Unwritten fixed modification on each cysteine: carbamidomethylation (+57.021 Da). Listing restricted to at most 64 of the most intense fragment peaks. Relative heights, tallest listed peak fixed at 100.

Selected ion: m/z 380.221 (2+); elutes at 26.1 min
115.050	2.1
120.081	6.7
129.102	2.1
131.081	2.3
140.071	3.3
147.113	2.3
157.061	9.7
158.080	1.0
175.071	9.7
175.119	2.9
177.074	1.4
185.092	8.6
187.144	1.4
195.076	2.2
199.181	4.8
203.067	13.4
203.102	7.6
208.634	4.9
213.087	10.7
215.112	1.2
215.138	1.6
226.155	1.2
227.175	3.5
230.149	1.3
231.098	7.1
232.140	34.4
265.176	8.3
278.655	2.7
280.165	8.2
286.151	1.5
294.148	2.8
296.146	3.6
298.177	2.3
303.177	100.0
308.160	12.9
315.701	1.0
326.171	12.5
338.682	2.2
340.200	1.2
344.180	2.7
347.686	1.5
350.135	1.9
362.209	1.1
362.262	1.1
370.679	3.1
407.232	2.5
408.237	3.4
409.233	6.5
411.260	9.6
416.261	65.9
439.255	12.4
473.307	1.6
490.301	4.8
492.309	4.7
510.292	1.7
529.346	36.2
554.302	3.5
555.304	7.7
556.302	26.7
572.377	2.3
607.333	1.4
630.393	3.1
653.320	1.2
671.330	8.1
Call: ETLLAGR
Assignment confidence: 99%
Mods: none
Molecular formula: C32H58N10O11
Intensity explained: 62%
Bonds covered: 6 of 6
Measured neutral mass: 758.427 Da
Annotated peaks: 303.177 [y3]; 416.261 [y4]; 529.346 [y5]; 232.140 [y2]; 326.171 [b3-H2O]; 439.255 [b4-H2O]; 213.087 [b2-H2O]; 265.176 [y5++]; 203.102 [a2]; 231.098 [b2]; 208.634 [y4++]; 199.181 [int LL-CO]; 227.175 [int LL]; 630.393 [y6]; 175.119 [y1]; 344.180 [b3]; 510.292 [b5-H2O]; 215.138 [int TL]; 286.151 [y3-NH3]; 187.144 [int TL-CO]; 215.112 [y2-NH3]; 315.701 [y6++]

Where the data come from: Experimental condition: run type: standard. Which fragmentation method? HCD. These are synthetic peptides, not a digest.